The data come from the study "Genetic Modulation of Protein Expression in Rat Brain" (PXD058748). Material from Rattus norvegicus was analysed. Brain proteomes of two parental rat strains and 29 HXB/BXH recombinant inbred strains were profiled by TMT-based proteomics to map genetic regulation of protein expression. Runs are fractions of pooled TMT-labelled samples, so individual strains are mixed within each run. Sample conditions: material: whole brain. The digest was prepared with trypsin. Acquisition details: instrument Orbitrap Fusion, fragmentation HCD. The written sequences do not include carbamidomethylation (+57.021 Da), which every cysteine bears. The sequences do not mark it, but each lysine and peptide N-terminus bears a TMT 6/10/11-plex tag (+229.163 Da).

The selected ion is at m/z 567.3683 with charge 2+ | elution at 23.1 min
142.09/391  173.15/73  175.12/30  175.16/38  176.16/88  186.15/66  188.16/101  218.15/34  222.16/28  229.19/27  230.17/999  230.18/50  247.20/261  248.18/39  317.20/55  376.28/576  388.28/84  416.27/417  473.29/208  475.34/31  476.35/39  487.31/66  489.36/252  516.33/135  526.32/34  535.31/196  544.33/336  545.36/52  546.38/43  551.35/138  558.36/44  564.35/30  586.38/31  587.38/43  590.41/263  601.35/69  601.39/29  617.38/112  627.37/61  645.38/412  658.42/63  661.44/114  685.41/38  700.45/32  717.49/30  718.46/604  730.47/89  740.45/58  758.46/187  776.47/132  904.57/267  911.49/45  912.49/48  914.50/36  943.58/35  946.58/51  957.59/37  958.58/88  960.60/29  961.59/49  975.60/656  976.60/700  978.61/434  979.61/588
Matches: {"GSVATLK": 0.80}
Precursor neutral mass: 1132.722 Da
Fragment assignments: whole tag (230.17); y1 (376.28); b3 (473.29); y2 (489.36); a4 (516.33); b4-H2O (526.32); b4 (544.33); precursor-H2O++ (558.36); y3 (590.41); a5 (617.38); b5-H2O (627.37); b5 (645.38); y4 (661.44); a6 (730.47); b6-H2O (740.45); b6 (758.46)